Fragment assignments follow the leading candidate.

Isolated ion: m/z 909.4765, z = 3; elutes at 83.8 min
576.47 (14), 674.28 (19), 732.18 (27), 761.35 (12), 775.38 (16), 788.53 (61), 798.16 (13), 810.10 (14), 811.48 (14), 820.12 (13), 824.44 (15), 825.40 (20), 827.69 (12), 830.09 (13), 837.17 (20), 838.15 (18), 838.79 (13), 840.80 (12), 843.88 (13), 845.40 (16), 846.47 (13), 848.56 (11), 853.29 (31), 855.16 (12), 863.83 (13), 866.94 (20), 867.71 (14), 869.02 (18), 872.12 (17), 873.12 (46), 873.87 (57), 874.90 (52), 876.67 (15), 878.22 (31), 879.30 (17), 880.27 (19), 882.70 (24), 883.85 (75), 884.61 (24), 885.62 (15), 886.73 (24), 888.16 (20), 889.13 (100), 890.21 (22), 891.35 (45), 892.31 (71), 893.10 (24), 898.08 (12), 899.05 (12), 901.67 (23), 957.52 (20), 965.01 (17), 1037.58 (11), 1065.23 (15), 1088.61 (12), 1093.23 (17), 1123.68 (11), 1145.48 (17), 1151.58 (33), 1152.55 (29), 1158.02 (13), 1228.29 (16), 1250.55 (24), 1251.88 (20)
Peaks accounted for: b_14(2+) (674.28) | b_15(2+) (732.18) | b_16(2+) (788.53) | b_17(2+) (837.17) | y_17(2+) (873.12) | y_18(2+) (901.67) | b_20(2+) (957.52) | y_22(2+) (1065.23) | b_23(2+) (1093.23) | y_12 (1151.58) | y_12 iso1 (1152.55) | b_26(2+) or y_26(2+) (1250.55)
Ranking: {"KVADALANAAGHLDDLPGALSALSDLHA": "more likely than not"}
Observed mass: 2725.408 Da

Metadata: The peptides result from digestion with trypsin. Fragmentation method: CID. Fragment m/z values are accurate only to about 0.5.